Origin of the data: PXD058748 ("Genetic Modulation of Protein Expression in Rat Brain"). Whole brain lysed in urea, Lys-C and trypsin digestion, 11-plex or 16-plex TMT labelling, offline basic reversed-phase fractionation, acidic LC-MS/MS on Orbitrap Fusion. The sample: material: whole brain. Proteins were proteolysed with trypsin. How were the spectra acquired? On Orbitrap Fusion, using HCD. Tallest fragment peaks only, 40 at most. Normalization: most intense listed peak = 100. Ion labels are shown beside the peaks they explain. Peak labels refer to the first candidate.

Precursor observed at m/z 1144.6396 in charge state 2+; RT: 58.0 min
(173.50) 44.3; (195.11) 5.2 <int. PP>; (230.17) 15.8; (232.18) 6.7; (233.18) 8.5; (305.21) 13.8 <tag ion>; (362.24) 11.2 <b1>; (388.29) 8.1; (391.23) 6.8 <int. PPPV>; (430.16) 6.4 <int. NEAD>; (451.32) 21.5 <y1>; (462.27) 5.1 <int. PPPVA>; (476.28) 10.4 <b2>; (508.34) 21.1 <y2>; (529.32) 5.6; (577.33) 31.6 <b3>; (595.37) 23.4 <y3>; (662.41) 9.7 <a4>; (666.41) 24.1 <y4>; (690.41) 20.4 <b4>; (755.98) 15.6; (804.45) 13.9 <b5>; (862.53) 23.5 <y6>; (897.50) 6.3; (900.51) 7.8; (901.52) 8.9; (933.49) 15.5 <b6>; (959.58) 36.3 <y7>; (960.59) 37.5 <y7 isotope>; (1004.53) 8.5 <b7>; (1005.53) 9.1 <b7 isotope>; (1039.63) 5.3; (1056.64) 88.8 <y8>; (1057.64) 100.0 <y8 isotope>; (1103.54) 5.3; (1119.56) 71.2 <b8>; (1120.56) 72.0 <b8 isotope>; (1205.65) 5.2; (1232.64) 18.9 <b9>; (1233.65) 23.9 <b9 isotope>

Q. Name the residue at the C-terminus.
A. The residue is lysine (K).

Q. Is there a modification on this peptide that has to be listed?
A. Yes, the peptide carries a TMTpro tag on the N-terminus and a TMTpro tag on K17.

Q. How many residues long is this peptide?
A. Residues: 17.

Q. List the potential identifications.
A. {"[+304.2071]-GNTINEADIPPPVASGK[+304.2071]": "near certain"}

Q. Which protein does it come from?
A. Coiled-coil and C2 domain-containing protein 1A (Cc2d1a, Q66HA5), residues 181 to 197.

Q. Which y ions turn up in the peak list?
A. y1, y2, y3, y4, y6, y7 and y8.